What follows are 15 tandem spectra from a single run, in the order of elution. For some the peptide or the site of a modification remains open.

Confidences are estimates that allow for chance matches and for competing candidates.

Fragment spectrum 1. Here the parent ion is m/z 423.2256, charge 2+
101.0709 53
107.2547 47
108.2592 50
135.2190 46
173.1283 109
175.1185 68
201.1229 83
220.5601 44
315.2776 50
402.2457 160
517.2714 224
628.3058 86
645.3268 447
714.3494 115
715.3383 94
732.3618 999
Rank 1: ISQDQVR
Reliability: very high
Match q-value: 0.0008
Explained peaks: 101.0709: immonium Q, 173.1283: a2, 175.1185: y1, 201.1229: b2, 402.2457: y3, 517.2714: y4, 628.3058: y5-17, 645.3268: y5, 714.3494: y6-18, 715.3383: y6-17, 732.3618: y6

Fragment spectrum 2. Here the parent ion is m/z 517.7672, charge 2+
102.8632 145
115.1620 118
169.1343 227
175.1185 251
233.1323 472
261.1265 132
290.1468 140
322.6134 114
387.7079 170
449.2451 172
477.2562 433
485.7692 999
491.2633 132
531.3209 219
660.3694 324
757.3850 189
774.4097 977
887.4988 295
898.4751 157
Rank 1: M(ox)LNEIKDR
Reliability: very high
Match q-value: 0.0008
Explained peaks: 175.1185: y1, 233.1323: a2, 261.1265: b2, 290.1468: y2, 387.7079: y6(2+), 485.7692: parent-64(2+), 531.3209: y4, 660.3694: y5, 757.3850: y6-17, 774.4097: y6, 887.4988: y7

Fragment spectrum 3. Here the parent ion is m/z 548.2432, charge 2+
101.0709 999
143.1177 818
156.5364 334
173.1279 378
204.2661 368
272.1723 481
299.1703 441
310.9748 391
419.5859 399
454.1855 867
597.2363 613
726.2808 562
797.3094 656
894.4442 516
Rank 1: GLQAEGMM(ox)DK
Reliability: low
Competing matches: GLQAEGM(ox)MDK (low)
Explained peaks (first sequence): 101.0709: immonium Q, 143.1177: a2, 299.1703: b3, 454.1855: y8-18(2+), 597.2363: y5, 726.2808: y6, 797.3094: y7

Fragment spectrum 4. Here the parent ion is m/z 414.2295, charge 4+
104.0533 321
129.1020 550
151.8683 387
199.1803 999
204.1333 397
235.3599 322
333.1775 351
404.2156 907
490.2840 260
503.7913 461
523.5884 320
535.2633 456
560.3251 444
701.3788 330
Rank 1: LIEKHKQELMAEGK
Reliability: high
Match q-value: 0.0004
Explained peaks: 104.0533: immonium M, 129.1020: y1-18, 199.1803: a2, 204.1333: y2, 333.1775: y3, 404.2156: y4, 503.7913: b8(2+), 535.2633: y5, 560.3251: b9(2+)

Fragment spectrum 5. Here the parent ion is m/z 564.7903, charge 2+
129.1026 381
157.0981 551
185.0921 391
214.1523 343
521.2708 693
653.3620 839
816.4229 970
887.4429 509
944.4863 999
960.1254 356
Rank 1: SPGAYYTLTR
Reliability: high
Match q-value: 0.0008
Explained peaks: 157.0981: a2, 185.0921: b2, 521.2708: y9(2+), 653.3620: y5, 816.4229: y6, 944.4863: y8

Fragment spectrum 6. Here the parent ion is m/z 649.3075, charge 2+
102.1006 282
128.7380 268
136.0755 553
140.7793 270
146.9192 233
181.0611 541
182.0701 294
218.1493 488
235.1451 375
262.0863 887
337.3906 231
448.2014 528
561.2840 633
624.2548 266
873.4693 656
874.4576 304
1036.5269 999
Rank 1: NM(ox)YAQIIDDAK
Reliability: very high
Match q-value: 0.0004
Explained peaks: 136.0755: immonium Y, 218.1493: y2, 262.0863: b2, 448.2014: y4, 561.2840: y5, 624.2548: b5, 873.4693: y8, 1036.5269: y9

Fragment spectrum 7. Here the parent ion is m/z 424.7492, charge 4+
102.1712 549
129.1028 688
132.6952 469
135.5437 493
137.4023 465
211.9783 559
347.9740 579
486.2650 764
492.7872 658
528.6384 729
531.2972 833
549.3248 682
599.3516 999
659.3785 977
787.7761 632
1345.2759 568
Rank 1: LLRTDPELVKENIR
Reliability: low
Explained peaks: 486.2650: internal LRTD, 531.2972: y4, 549.3248: y9(2+), 599.3516: b5, 659.3785: y5

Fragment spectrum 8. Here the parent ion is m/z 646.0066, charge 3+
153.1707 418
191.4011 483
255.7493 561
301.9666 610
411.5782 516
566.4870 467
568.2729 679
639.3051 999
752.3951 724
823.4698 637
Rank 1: IVKVDIDENSALATEYR
Reliability: low
Explained peaks: 568.2729: y4, 639.3051: y5, 752.3951: y6

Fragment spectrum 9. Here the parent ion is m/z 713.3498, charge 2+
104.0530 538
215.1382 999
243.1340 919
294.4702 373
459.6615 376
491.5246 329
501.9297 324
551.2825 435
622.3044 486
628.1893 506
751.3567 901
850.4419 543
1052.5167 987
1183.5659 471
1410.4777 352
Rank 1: ELMTTVEAFQEK
Reliability: high
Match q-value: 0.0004
Explained peaks: 104.0530: immonium M, 215.1382: a2, 243.1340: b2, 551.2825: y4, 751.3567: y6, 850.4419: y7, 1052.5167: y9, 1183.5659: y10

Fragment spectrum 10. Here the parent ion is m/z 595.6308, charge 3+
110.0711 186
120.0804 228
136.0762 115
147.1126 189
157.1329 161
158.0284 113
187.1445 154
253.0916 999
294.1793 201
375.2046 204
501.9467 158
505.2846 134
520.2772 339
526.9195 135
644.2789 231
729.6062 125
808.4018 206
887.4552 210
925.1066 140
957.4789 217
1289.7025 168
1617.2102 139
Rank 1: DHPFFIATQAHPEFK
Reliability: high
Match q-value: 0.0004
Explained peaks: 110.0711: immonium H, 120.0804: immonium F, 147.1126: y1, 253.0916: b2, 294.1793: y2, 520.2772: y4, 644.2789: b5, 957.4789: y8

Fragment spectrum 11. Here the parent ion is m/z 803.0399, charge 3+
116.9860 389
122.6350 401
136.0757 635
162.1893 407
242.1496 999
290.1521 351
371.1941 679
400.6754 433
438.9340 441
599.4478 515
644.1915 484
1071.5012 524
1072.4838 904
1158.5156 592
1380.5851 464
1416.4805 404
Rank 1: LQEIVTDETGYSPELEGMMHK
Reliability: low
Explained peaks: 136.0757: immonium Y, 242.1496: b2, 371.1941: b3, 1071.5012: y9, 1158.5156: y10

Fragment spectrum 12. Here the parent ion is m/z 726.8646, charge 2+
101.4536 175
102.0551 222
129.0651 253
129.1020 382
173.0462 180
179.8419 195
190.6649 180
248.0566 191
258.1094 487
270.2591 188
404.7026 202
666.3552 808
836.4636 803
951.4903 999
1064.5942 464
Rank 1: AGEMLDGIGGYTIR
Reliability: high
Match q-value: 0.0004
Explained peaks: 102.0551: immonium E, 129.0651: b2, 258.1094: b3, 666.3552: y6, 836.4636: y8, 951.4903: y9, 1064.5942: y10

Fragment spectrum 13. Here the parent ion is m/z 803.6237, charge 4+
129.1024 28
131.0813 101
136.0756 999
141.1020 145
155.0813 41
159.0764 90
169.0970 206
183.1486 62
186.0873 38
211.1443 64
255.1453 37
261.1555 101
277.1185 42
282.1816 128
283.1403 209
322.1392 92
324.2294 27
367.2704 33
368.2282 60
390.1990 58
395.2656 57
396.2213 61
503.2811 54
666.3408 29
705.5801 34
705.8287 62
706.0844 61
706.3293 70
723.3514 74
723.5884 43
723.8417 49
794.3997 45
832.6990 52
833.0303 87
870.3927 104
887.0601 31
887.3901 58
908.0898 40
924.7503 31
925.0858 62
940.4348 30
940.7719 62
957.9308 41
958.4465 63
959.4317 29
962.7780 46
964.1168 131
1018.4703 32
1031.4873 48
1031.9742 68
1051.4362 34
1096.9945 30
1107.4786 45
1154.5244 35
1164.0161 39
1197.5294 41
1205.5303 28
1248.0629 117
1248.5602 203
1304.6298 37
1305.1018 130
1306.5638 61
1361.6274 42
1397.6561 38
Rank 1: APILSDSSCKSAYPGQITSNM(ox)FCAGYLEGGK
Reliability: high
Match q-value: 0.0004
Explained peaks: 129.1024: y1-18, 131.0813: y3(2+), 136.0756: immonium Y, 141.1020: a2, 155.0813: internal PG, 159.0764: internal SA, 169.0970: b2, 183.1486: internal PI-28, 186.0873: internal GQ, 211.1443: internal PI, 261.1555: y3, 282.1816: b3, 283.1403: internal PGQ, 322.1392: internal SAY, 324.2294: internal PIL, 367.2704: a4, 390.1990: y4, 395.2656: b4, 396.2213: internal PGQI, 503.2811: y5, 666.3408: y6, 794.3997: y8, 887.3901: y17-18(2+), 1096.9945: y21-17(2+)

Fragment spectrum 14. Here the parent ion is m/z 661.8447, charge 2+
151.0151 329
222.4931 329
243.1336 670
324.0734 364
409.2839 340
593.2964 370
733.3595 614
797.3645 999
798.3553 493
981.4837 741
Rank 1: ELVALGM(ox)LMSSR
Reliability: moderate
Competing matches: ELVALGMLM(ox)SSR (very low)
Explained peaks (first sequence): 243.1336: b2, 593.2964: y5, 797.3645: y7, 981.4837: y9

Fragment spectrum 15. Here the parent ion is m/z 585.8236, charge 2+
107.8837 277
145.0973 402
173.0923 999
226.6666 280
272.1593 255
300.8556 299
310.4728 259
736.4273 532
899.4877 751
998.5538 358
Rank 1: TAVYTLFDIK
Reliability: high
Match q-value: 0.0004
Explained peaks: 145.0973: a2, 173.0923: b2, 272.1593: b3, 736.4273: y6, 899.4877: y7, 998.5538: y8

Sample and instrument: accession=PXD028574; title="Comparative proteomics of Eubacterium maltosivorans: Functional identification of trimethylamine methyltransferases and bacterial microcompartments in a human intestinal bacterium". Sample: Eubacterium maltosivorans. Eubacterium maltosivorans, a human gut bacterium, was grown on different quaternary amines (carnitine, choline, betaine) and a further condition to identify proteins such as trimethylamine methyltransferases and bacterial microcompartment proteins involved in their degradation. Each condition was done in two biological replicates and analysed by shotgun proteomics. Sample conditions: material: cells; medium: basal medium with 2.5 g/L peptone and 2.5 g/L yeast extract; time: late exponential phase. Cleavage enzyme: trypsin. MS2 spectra: HCD, acquired on Orbitrap Exploris 480.